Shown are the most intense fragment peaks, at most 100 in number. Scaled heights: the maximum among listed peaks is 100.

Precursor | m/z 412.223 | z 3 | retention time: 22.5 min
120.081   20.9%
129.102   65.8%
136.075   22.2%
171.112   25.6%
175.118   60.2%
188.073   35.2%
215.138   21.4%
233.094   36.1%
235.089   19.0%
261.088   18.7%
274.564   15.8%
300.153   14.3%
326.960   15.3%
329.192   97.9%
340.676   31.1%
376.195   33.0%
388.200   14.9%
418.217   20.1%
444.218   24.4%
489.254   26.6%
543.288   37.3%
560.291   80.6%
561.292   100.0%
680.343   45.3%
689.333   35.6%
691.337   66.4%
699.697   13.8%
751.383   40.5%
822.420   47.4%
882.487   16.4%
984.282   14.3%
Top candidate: LGELAAHVDGPR
Assignment confidence: very strong
PTMs: none
Elemental formula: C53H87N17O17
Theoretical neutral mass: 1233.6466 Da
Bonds covered: 10 of 11
Source protein: Regulatory protein, LuxR (MSMEI_2963, I7G163)
Protein positions: 580-591
Protein's organism: Mycolicibacterium smegmatis
Measured neutral mass: 1233.647 Da
Order not shown by the fragments: G10-P11
Explained peaks:
175.118  y1
329.192  y3
444.218  y4
543.288  y5
680.343  y6
340.676  y6^2+
751.383  y7
376.195  y7^2+
822.420  y8
561.292  y11^2+
171.112  b2
300.153  b3
Probably mixed in: MEAAWGR [z=2] - b2 261.088, y3 418.217, y4 489.254, y5 560.291, y6 689.333

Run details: Source species: Mycolicibacterium smegmatis. Experimental condition: material: cells; genotype: ApeB-FLAG; treatment: anhydrotetracycline induction; dose: 10 ng/mL anhydrotetracycline; time: stationary phase (24 h); medium: Middlebrook 7H9 with 0.2% glycerol and 0.05% Tween 80; extract: anti-FLAG immunoprecipitation eluate. Digestion protease: trypsin. Note that the data were acquired on Orbitrap Fusion Lumos with HCD fragmentation.